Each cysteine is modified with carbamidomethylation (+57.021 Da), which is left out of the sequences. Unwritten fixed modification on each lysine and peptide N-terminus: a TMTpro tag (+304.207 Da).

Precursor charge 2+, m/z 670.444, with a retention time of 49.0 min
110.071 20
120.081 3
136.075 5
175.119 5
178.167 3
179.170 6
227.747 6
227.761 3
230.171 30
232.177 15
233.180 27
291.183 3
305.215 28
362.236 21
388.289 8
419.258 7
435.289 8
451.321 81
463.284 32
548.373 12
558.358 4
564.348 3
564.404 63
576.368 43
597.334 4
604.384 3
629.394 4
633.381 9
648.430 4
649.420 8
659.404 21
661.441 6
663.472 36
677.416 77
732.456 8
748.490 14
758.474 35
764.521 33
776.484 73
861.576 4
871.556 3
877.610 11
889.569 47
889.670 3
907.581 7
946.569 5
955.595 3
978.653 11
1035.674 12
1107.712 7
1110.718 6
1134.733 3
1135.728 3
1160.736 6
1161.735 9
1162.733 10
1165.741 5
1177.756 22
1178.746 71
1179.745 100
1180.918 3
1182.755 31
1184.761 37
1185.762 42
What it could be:
1) GTLTVLK (prob. 99%)
Mods: only the fixed ones
Elemental formula: C49[13C]14H112N10[15N]4O16
Theoretical neutral mass: 1338.8732 Da
Bonds covered: 6 of 6
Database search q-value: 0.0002
Organism: Homo sapiens
Order not fixed by the main ion series: none
Peak labels: y_1 451.321 | y_2 564.404 | y_3 663.472 | y_4 764.521 | y_5 877.610 | y_6 978.653 | b_1 362.236 | b_2 463.284 | b_3 576.368 | b_4 677.416 | b_5 776.484 | b_6 889.569 | b_3-H2O 558.358 | b_4-H2O 659.404 | b_5-H2O 758.474 | b_6-H2O 871.556 | a_2 435.289 | a_3 548.373 | a_4 649.420 | a_5 748.490 | a_6 861.576 | precursor-H2O++ 661.441 | intact tag 305.215

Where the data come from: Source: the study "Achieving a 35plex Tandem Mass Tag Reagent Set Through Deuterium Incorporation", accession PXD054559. Sample: Homo sapiens. The sample: material: cells. Cleaved with trypsin. Fragmented by HCD.